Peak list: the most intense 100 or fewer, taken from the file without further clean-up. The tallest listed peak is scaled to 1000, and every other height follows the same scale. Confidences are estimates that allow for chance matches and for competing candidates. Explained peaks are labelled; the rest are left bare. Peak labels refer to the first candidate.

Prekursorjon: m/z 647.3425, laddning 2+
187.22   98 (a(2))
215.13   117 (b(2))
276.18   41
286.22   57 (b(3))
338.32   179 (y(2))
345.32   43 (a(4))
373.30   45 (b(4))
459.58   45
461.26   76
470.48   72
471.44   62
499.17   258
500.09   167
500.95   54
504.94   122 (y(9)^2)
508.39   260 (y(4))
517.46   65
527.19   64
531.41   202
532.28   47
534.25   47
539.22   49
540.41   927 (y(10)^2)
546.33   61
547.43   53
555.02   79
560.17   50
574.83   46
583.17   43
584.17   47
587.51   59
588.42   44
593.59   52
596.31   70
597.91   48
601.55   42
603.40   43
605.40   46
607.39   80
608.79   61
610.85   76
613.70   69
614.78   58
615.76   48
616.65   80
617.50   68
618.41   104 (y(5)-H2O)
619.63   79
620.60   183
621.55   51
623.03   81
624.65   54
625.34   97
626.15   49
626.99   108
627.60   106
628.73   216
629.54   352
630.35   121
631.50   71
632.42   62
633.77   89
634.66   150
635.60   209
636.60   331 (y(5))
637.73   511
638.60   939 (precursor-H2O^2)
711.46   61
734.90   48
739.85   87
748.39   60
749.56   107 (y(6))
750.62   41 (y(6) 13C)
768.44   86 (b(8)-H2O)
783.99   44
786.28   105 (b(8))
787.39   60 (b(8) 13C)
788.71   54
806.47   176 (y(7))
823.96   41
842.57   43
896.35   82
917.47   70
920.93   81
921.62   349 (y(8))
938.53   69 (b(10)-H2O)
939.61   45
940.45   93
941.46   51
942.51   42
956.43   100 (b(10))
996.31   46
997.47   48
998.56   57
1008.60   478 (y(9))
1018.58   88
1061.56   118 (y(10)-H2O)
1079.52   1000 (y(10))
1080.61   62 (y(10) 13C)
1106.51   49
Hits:
- TIASDGIQGLYR: confident, 99%
Mods: none
Matched intensity: 48%
Bond coverage: 8 of 11
Measured neutral mass: 1292.670 Da
Stretches of unproven order: T1-I2, G9-L10, Y11-R12

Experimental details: Organisms in this study: Bathymodiolus thermophilus and Bathymodiolus azoricus. Experimental condition: material: gill tissue. Protease for the digest: trypsin. Fragment tolerance: 0.5 m/z.